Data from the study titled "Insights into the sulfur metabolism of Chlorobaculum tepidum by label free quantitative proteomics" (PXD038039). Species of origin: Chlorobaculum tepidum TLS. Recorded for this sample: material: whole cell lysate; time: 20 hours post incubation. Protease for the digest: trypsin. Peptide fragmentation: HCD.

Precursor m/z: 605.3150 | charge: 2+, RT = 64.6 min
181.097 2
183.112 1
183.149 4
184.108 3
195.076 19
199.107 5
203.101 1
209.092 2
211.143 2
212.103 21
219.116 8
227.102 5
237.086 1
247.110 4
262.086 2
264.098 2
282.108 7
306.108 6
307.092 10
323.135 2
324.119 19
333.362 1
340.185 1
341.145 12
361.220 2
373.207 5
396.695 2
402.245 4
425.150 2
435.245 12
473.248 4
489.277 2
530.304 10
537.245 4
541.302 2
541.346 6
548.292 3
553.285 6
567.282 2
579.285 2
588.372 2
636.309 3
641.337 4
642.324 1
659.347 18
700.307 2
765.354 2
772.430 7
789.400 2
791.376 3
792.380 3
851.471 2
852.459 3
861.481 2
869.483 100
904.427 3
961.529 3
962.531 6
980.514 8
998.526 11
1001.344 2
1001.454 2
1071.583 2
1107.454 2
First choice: NPEPIEQNLR, probability 99%
Modified residues: none
Precursor error: +0.4 ppm
Matched intensity: 70%
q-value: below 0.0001
From protein: Phosphoglucomutase/phosphomannomutase family protein (CT0260, Q8KFR2)
Position in protein: 226-235
Taxon: Chlorobaculum tepidum
Precursor neutral mass: 1208.615 Da
Explained peaks:
m/z 183.149: int. PI-CO
m/z 184.108: a2
m/z 195.076: b2-NH3
m/z 199.107: int. PE-CO
m/z 209.092: int. PE-H2O
m/z 211.143: int. PI
m/z 212.103: b2
m/z 227.102: int. PE
m/z 323.135: b3-H2O
m/z 324.119: b3-NH3
m/z 340.185: int. EPI
m/z 341.145: b3
m/z 402.245: y3
m/z 435.245: y7(2+)
m/z 530.304: y4
m/z 548.292: y9(2+)
m/z 641.337: y5-H2O
m/z 642.324: y5-NH3
m/z 659.347: y5
m/z 772.430: y6
m/z 851.471: y7-H2O
m/z 852.459: y7-NH3
m/z 869.483: y7
m/z 980.514: y8-H2O
m/z 998.526: y8